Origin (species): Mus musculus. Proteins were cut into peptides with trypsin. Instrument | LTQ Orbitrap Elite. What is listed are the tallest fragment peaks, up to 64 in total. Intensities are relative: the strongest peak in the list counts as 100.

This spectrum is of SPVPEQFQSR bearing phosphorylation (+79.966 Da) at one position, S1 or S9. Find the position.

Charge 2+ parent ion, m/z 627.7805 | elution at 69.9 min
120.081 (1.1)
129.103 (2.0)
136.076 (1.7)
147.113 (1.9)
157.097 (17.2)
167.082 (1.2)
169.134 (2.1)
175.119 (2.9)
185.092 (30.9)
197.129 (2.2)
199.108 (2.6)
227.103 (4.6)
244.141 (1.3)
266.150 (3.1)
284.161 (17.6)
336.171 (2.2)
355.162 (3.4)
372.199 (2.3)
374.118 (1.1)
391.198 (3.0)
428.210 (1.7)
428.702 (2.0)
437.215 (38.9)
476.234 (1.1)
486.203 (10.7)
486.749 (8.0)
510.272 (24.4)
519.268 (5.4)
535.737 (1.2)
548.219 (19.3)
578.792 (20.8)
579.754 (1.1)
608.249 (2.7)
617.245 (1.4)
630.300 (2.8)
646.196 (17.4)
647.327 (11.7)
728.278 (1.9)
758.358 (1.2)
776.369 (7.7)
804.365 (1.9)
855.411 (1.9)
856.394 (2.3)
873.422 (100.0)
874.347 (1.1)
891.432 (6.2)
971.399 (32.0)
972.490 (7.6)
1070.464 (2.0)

Site assignment: S9 (SPVPEQFQS(+79.97)R). ion(s): b2 at 185.092, b3 at 284.161 and y7 at 971.399 | fits: S9 | does not fit: S1.

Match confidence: 99%
Peak labels: immonium F = 120.081; a2 = 157.097; b2-H2O = 167.082; int PV-CO = 169.134; y1 = 175.119; b2 = 185.092; int PV = 197.129; int PE-CO = 199.108; int PE = 227.103; y2-H3PO4 = 244.141; b3-H2O = 266.150; b3 = 284.161; int PEQ = 355.162; y3-H3PO4 = 372.199; y7-H3PO4++ = 437.215; y7++ = 486.203; y8-H3PO4++ = 486.749; y4-H3PO4 = 519.268; y8++ = 535.737; prec-H3PO4++ = 578.792; y4 = 617.245; y5-H3PO4 = 647.327; y5-NH3 = 728.278; y6-H3PO4 = 776.369; y7-H3PO4 = 873.422; y6 = 874.347; y7 = 971.399; y8-H3PO4 = 972.490; y8 = 1070.464